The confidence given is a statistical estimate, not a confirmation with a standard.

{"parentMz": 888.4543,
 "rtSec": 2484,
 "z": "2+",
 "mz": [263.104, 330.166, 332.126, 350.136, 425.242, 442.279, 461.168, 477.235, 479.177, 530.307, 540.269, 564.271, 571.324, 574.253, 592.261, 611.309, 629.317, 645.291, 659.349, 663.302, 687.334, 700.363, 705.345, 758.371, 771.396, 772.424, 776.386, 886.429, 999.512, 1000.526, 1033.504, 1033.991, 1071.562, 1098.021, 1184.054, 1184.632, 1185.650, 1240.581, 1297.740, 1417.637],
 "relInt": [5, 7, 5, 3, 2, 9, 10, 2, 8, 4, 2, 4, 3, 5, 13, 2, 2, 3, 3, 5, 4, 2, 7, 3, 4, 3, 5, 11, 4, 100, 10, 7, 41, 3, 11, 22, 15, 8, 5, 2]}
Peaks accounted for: y9 (1000.526); y10 (1071.562); b5 (592.261); b4-H2O (461.168); b4 (479.177); int SEL (330.166); b6 (705.345); b7 (776.386); y12 (1297.740); b3-H2O (332.126); b2 (263.104); b5-H2O (574.253); a5 (564.271); y5 (530.307); b6-H2O (687.334); b7-H2O (758.371); y6 (659.349); b3 (350.136); y7 (772.424); int FSEL (477.235)
Likeliest peptide: DFSELLAPMLEAQGVR
Confidence: near certain
Modified residues: none | Formula: C78H126N20O25S | Theoretical neutral mass: 1774.8924 Da | Mass error: +0.9 ppm | Bonds covered: 9 of 15 | Neutral mass: 1774.894 Da | Order not shown by the fragments: D1-F2, P8-M9, A12-R16

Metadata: Taxon: Myxococcus xanthus DK 1622. The sample: strain: DK1622 background; material: cells. Digestion protease: trypsin. Instrument: Orbitrap Exploris 480, HCD.